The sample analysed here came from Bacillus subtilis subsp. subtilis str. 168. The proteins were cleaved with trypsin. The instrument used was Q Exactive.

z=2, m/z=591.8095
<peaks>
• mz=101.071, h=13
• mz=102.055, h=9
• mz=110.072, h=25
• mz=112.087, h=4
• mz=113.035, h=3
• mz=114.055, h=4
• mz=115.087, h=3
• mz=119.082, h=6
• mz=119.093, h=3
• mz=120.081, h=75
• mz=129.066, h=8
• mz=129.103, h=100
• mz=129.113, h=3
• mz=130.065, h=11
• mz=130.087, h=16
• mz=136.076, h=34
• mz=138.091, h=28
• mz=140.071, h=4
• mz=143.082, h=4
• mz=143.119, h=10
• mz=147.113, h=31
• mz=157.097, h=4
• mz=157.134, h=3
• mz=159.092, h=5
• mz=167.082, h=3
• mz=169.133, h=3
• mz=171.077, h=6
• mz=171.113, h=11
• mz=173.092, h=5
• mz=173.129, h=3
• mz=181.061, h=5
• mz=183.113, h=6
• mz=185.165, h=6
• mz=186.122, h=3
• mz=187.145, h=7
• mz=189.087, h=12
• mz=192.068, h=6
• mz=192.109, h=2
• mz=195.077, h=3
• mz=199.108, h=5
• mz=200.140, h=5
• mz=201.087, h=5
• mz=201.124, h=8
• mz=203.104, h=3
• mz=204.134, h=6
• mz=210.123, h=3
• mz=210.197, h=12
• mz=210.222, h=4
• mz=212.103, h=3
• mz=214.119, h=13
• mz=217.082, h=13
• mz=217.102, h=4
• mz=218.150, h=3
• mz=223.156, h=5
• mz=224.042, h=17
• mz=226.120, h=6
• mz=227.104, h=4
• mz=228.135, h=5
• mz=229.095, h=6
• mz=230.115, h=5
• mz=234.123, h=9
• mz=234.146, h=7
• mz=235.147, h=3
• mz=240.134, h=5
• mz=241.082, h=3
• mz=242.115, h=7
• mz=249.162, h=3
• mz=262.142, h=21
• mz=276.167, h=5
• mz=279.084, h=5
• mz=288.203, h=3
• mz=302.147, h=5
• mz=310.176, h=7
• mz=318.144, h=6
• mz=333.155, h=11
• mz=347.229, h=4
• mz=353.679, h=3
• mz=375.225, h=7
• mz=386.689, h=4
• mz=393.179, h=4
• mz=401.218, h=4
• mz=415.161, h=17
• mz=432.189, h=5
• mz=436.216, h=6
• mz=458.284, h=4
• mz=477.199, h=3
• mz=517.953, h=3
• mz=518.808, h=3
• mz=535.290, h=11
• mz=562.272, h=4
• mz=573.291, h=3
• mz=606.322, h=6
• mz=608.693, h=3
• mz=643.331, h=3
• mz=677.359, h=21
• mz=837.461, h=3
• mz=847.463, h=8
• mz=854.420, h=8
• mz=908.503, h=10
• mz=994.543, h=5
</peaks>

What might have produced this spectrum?
TSFGIAAVSSSR
Conf.: high

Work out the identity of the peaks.
* 436.216 = y4
* 535.290 = y5
* 606.322 = y6
* 677.359 = y7
* 847.463 = y9
* 994.543 = y10
* 189.087 = b2
* 393.179 = b4
* 171.077 = b2-H2O
* 318.144 = b3-H2O
* 112.087 = immonium R-NH3
* 120.081 = immonium F
* 129.113 = immonium R

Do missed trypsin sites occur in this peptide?
None.

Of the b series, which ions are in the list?
b2 and b4.